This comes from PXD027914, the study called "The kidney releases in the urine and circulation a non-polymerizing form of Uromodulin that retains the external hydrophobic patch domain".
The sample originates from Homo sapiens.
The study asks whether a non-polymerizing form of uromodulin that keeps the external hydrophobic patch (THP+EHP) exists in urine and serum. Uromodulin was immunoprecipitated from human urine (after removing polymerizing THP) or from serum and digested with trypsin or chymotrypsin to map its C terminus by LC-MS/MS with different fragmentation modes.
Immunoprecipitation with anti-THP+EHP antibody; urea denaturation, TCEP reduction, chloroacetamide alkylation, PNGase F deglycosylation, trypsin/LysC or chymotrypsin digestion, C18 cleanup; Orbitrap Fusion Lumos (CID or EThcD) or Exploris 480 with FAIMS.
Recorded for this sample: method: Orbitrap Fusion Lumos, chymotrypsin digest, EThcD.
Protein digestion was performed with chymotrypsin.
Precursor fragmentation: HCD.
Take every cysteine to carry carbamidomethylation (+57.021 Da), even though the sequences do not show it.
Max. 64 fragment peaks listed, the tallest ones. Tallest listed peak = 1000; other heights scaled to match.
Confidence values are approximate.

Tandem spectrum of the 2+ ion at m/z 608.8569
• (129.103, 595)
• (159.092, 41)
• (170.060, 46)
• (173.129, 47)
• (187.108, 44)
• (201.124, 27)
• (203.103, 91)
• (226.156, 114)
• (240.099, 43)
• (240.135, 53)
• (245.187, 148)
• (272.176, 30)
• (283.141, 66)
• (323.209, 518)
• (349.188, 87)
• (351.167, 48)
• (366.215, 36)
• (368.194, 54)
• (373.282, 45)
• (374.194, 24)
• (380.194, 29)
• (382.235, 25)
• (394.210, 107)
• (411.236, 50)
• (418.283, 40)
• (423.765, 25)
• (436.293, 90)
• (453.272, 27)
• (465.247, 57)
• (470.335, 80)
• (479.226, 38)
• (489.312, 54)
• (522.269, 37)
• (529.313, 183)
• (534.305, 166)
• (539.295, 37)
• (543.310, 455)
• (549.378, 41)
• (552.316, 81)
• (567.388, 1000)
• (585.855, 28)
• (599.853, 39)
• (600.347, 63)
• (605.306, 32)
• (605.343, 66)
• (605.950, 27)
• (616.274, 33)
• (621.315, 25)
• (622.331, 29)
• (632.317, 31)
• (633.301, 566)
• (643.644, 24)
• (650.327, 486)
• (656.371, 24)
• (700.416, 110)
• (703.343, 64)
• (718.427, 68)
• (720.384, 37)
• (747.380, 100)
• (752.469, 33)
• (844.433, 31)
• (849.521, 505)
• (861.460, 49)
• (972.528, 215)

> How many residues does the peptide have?
Length: 11 residues.

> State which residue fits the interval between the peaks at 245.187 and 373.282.
The gap comes to 128.095. The residue that fits is lysine (K), residue mass 128.095.

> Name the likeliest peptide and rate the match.
(-17.03)-QQKPGQPPKLL, firm, 99%

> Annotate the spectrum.
226.156 internal KP; 240.099 b_2; 245.187 y_2; 283.141 internal PGQ; 323.209 internal PPK; 351.167 b_3-NH3; 368.194 b_3; 373.282 y_3; 374.194 b_7^2; 380.194 internal PGQP; 411.236 internal QKPG; 436.293 internal PPKL; 465.247 b_4; 470.335 y_4; 489.312 y_9^2; 522.269 b_5; 534.305 b_10-H2O^2; 543.310 b_10^2; 567.388 y_5; 599.853 parent-H2O^2; 600.347 parent-NH3^2; 605.343 internal PGQPPK; 622.331 a_6; 632.317 b_6-H2O; 633.301 b_6-NH3; 650.327 b_6; 747.380 b_7; 752.469 y_7; 844.433 b_8; 849.521 y_8; 972.528 b_9

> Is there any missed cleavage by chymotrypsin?
1 missed: after L10.

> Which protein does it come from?
Immunoglobulin kappa variable 4-1 (IGKV4-1, P06312), residues 63 to 73.

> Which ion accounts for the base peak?
For m/z 567.388, the assignment is y_5: the last 5 residues (PPKLL), charge 1+.